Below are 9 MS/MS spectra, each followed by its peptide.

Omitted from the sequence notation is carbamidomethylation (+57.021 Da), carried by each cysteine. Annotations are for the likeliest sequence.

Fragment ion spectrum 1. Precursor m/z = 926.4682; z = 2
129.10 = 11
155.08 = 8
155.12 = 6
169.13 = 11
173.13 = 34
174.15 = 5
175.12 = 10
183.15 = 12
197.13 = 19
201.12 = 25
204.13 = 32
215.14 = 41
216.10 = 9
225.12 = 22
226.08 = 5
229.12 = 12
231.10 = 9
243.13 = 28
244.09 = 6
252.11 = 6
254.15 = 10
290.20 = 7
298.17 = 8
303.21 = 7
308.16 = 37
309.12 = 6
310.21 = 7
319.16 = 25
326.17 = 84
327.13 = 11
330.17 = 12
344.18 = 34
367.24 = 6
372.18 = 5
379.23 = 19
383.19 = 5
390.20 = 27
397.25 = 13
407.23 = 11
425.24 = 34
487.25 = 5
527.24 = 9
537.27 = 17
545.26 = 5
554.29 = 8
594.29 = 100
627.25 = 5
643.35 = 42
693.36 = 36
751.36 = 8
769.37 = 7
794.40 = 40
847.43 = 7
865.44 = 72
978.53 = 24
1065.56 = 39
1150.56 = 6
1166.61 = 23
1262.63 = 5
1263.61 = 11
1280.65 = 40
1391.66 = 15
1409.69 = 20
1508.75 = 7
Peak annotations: 204.13 is y2 +GK, 319.16 is y3 +D, 390.20 is y4 +A, 537.27 is y5 +F, 594.29 is y6 +G, 693.36 is y7 +V, 794.40 is y8 +T, 865.44 is y9 +A, 978.53 is y10 +I, 1065.56 is y11 +S, 1166.61 is y12 +T, 1280.65 is y13 +N, 1409.69 is y14 +E, 1508.75 is y15 +V, 243.13 is b2 +EL, 344.18 is b3 +T, 129.10 is y1-H2O, 847.43 is y9-H2O, 1262.63 is y13-H2O, 225.12 is b2-H2O, 326.17 is b3-H2O, 425.24 is b4-H2O, 554.29 is b5-H2O, 769.37 is b7-H2O, 215.14 is a2, 173.13 is internal TV-CO, 201.12 is internal TV, 216.10 is internal NT, 226.08 is internal EN-H2O, 229.12 is internal VE, 244.09 is internal EN, 330.17 is internal TVE
Top hit: ELTVENTSIATVGFADGK
Confidence: 0.99
Lower-ranked matches: n/a

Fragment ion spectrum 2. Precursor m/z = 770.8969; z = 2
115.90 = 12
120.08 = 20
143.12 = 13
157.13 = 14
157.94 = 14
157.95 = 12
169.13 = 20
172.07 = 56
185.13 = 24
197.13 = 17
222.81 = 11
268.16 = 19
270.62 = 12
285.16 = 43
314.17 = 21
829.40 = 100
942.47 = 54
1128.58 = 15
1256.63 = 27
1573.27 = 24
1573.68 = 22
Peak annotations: 829.40 is y7, 942.47 is y8 +L, 1128.58 is y10 +SV, 1256.63 is y12 +GA, 172.07 is b2 +NG, 285.16 is b3 +L, 268.16 is internal LGP
Top hit: NGLGASVLGPWNEAR
Confidence: 0.90
Lower-ranked matches: n/a

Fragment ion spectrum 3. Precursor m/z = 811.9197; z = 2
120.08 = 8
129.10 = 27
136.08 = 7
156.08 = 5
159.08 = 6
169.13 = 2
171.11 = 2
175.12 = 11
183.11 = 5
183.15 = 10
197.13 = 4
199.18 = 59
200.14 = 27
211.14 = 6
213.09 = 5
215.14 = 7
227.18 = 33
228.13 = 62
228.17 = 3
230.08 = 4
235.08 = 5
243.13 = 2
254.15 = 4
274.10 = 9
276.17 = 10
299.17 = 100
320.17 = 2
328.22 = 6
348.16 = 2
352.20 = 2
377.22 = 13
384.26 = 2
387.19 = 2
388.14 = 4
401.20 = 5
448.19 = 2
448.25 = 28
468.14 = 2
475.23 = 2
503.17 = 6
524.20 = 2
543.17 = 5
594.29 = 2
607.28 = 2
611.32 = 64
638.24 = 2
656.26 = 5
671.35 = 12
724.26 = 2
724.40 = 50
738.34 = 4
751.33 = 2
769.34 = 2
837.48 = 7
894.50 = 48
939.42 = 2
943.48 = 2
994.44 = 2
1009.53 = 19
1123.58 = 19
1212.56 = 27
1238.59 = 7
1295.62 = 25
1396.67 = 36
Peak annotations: 175.12 is y1 +R, 276.17 is y2 +T, 377.22 is y3 +T, 448.25 is y4 +A, 611.32 is y5 +Y, 724.40 is y6 +I, 837.48 is y7 +L, 894.50 is y8 +G, 1009.53 is y9 +D, 1123.58 is y10 +N, 1238.59 is y11 +D, 1295.62 is y12 +G, 1396.67 is y13 +T, 227.18 is b2 +LL, 328.22 is b3 +T, 594.29 is y5-NH3, 769.34 is b8-NH3, 199.18 is a2, 159.08 is internal TG, 171.11 is internal GL, 197.13 is internal LT-H2O, 215.14 is internal LT, 230.08 is internal DN, 274.10 is internal TGD, 387.19 is internal LTGD, 136.08 is Imm-Y
Top hit: LLTGDNDGLIYATTR
Confidence: 0.99
Lower-ranked matches: n/a

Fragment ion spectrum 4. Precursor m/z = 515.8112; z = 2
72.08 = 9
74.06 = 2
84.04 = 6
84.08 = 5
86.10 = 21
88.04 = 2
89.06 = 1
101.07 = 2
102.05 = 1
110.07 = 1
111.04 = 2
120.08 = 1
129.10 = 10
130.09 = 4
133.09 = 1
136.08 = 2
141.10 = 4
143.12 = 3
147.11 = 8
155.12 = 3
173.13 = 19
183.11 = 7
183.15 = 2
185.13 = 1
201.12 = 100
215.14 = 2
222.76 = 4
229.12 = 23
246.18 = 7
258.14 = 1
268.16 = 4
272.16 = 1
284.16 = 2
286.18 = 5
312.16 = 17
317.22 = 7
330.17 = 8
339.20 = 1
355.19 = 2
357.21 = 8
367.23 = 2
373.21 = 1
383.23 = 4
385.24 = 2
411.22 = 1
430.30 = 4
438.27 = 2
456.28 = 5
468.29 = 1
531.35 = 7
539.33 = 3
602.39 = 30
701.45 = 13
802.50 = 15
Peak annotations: 147.11 is y1 +K, 246.18 is y2 +V, 317.22 is y3 +A, 430.30 is y4 +L, 531.35 is y5 +T, 602.39 is y6 +A, 701.45 is y7 +V, 802.50 is y8 +T, 229.12 is b2 +DL, 330.17 is b3 +T, 129.10 is y1-H2O, 130.09 is y1-NH3, 312.16 is b3-H2O, 411.22 is b4-H2O, 88.04 is a1, 201.12 is a2, 185.13 is internal LA, 215.14 is internal LT, 268.16 is internal ATL-H2O, 286.18 is internal ATL, 357.21 is internal ATLA, 373.21 is internal TVAT, 385.24 is internal LTVA, 72.08 is Imm-V, 74.06 is Imm-T, 84.08 is Imm-K-NH3, 86.10 is Imm-L/I
Top hit: DLTVATLAVK
Confidence: 0.99
Lower-ranked matches: n/a

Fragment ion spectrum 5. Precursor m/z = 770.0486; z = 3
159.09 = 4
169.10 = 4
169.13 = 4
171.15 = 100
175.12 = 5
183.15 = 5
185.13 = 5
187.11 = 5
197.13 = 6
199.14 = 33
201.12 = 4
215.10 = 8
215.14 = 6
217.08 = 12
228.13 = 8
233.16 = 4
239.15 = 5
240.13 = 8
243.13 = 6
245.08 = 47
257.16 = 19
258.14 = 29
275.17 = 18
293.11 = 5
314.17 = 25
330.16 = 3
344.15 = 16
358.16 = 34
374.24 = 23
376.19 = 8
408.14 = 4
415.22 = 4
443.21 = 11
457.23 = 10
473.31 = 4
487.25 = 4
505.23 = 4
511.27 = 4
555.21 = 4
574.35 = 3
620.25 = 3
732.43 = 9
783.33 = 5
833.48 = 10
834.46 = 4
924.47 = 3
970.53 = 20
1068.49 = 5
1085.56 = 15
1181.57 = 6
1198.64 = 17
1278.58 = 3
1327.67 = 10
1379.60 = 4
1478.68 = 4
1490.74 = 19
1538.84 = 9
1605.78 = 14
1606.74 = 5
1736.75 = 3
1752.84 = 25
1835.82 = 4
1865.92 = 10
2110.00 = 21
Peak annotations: 275.17 is y2 +QK, 374.24 is y3 +V, 473.31 is y4 +V, 574.35 is y5 +T, 732.43 is y7 +GT, 833.48 is y8 +T, 970.53 is y9 +H, 1085.56 is y10 +D, 1198.64 is y11 +L, 1327.67 is y12 +E, 1490.74 is y13 +Y, 1605.78 is y14 +D, 1752.84 is y15 +F, 1865.92 is y16 +L, 2110.00 is y18 +DE, 199.14 is b2 +VV, 314.17 is b3 +D, 443.21 is b4 +E, 1835.82 is b16, 257.16 is y2-H2O, 258.14 is y2-NH3, 924.47 is y16-H2O++, 171.15 is a2, 415.22 is a4, 187.11 is internal VD-CO, 201.12 is internal TV, 215.10 is internal VD, 215.14 is internal EL-CO, 217.08 is internal DE-CO, 228.13 is internal VQ, 243.13 is internal EL, 245.08 is internal DE, 293.11 is internal YE, 344.15 is internal VDE, 358.16 is internal DEL, 376.19 is internal LFD, 408.14 is internal DYE, 457.23 is internal VDEL, 505.23 is internal DELF, 555.21 is internal FDYE
Top hit: VVDELFDYELDHTGTTVVQK
Confidence: 0.99
Lower-ranked matches: n/a

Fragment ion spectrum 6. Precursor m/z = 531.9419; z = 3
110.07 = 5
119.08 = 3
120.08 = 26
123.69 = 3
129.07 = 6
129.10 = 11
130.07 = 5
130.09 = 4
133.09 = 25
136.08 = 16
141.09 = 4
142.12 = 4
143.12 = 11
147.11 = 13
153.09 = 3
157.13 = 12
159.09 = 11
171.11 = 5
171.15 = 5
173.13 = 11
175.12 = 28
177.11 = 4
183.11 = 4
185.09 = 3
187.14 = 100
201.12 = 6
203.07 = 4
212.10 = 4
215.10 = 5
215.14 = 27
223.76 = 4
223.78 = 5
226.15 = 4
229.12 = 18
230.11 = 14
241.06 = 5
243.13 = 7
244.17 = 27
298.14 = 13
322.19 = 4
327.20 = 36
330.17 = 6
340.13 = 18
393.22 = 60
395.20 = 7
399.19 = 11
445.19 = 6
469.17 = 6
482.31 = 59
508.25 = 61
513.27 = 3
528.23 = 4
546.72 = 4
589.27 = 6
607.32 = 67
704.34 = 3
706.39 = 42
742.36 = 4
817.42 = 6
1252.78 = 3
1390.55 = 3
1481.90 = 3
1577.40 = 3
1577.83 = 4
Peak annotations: 175.12 is y1 +R, 322.19 is y2 +F, 393.22 is y3 +A, 508.25 is y4 +D, 607.32 is y5 +V, 706.39 is y6 +V, 215.14 is b2 +TI, 330.17 is b3 +D, 817.42 is y7-NH3, 399.19 is b4-H2O, 742.36 is b7-H2O, 187.14 is a2, 173.13 is internal SL-CO, 183.11 is internal SL-H2O, 201.12 is internal SL, 203.07 is internal DS, 212.10 is internal TQ-H2O, 215.10 is internal VD, 229.12 is internal ID, 230.11 is internal TQ, 243.13 is internal LE, 327.20 is internal QVV, 445.19 is internal DSLE, 120.08 is Imm-F
Top hit: TIDSLETQVVDAFR
Confidence: 0.99
Lower-ranked matches: n/a

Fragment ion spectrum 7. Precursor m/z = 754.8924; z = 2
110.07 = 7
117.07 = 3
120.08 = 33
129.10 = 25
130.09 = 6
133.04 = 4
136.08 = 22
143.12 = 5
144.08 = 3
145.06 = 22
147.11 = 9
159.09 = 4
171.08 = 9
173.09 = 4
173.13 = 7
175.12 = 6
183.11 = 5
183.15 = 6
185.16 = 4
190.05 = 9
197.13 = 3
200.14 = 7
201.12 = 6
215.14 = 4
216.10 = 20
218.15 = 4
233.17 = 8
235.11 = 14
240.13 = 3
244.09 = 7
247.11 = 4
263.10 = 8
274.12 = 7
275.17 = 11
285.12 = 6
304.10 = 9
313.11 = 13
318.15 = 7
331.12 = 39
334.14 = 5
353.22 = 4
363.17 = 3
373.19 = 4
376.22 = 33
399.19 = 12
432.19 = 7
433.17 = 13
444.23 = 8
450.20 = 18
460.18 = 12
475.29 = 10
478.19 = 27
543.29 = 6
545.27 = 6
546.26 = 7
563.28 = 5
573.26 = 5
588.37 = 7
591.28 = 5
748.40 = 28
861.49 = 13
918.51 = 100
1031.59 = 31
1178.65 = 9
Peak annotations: 147.11 is y1 +K, 218.15 is y2 +A, 275.17 is y3 +G, 376.22 is y4 +T, 475.29 is y5 +V, 588.37 is y6 +L, 748.40 is y7 +C, 861.49 is y8 +I, 918.51 is y9 +G, 1031.59 is y10 +I, 145.06 is b2 +SG, 216.10 is b3 +A, 331.12 is b4 +D, 478.19 is b5 +F, 591.28 is b6 +I, 129.10 is y1-H2O, 130.09 is y1-NH3, 200.14 is y2-H2O, 201.12 is y2-NH3, 313.11 is b4-H2O, 460.18 is b5-H2O, 573.26 is b6-H2O, 117.07 is a2, 450.20 is a5, 563.28 is a6, 235.11 is internal DF-CO, 244.09 is internal GAD, 263.10 is internal DF, 274.12 is internal IC, 334.14 is internal ADF, 373.19 is internal CLV, 444.23 is internal IGIC, 120.08 is Imm-F, 133.04 is Imm-C(cam)
Top hit: SGADFIGICLVTGAK
Confidence: 0.99
Lower-ranked matches: n/a

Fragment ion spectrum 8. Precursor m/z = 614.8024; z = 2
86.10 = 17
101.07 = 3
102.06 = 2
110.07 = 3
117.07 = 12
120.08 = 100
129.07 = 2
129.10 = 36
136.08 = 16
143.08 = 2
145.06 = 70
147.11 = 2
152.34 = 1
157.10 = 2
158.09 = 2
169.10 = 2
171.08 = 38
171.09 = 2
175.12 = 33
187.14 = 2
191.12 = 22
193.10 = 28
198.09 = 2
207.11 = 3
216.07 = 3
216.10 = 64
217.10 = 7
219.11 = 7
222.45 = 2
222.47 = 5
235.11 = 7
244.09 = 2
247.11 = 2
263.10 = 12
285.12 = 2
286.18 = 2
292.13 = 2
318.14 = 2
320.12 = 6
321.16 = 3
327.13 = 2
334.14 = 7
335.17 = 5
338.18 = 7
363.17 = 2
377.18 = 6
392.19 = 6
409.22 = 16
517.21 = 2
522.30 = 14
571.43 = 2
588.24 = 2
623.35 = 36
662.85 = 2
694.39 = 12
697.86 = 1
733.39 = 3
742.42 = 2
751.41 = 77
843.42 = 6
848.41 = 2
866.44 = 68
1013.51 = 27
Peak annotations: 175.12 is y1 +R, 338.18 is y2 +Y, 409.22 is y3 +A, 522.30 is y4 +I, 623.35 is y5 +T, 694.39 is y6 +A, 751.41 is y7 +G, 866.44 is y8 +D, 1013.51 is y9 +F, 145.06 is b2 +SG, 216.10 is b3 +A, 363.17 is b4 +F, 158.09 is y1-NH3, 321.16 is y2-NH3, 392.19 is y3-NH3, 733.39 is y7-H2O, 198.09 is b3-H2O, 517.21 is b6-H2O, 588.24 is b7-H2O, 117.07 is a2, 335.17 is a4, 101.07 is internal GA-CO, 129.07 is internal GA, 191.12 is internal AF-CO, 207.11 is internal AY-CO, 219.11 is internal AF, 235.11 is internal AY, 244.09 is internal DGA, 263.10 is internal FD, 286.18 is internal ATI, 320.12 is internal FDG, 334.14 is internal AFD, 86.10 is Imm-L/I, 120.08 is Imm-F, 136.08 is Imm-Y, 217.10 is b3 isotope
Top hit: SGAFDGATIAYR
Confidence: 0.99
Lower-ranked matches: n/a

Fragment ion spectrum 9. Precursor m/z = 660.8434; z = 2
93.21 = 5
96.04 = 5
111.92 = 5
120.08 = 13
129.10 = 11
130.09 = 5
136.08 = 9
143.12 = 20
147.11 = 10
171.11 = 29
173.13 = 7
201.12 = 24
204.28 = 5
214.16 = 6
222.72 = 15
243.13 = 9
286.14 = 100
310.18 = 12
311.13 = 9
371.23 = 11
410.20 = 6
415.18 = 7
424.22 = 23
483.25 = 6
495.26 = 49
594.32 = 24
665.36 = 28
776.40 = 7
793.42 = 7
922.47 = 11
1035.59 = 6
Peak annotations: 147.11 is y1 +K, 310.18 is y2 +Y, 424.22 is y3 +N, 495.26 is y4 +A, 594.32 is y5 +V, 665.36 is y6 +A, 793.42 is y7 +Q, 922.47 is y8 +E, 171.11 is b2 +LG, 286.14 is b3 +D, 129.10 is y1-H2O, 130.09 is y1-NH3, 776.40 is y7-NH3, 143.12 is a2, 243.13 is internal LE, 136.08 is Imm-Y
Top hit: LGDLEQAVANYK
Confidence: 0.99
Lower-ranked matches: n/a

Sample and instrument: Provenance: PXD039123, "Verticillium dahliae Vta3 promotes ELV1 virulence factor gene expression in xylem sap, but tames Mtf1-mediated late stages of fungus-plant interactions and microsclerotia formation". The sample originates from Verticillium dahliae JR2. The proteins had been digested by trypsin. Instrument | Q Exactive HF. Multiply charged fragments may be listed at their singly charged m/z, since the data were charge-deconvoluted.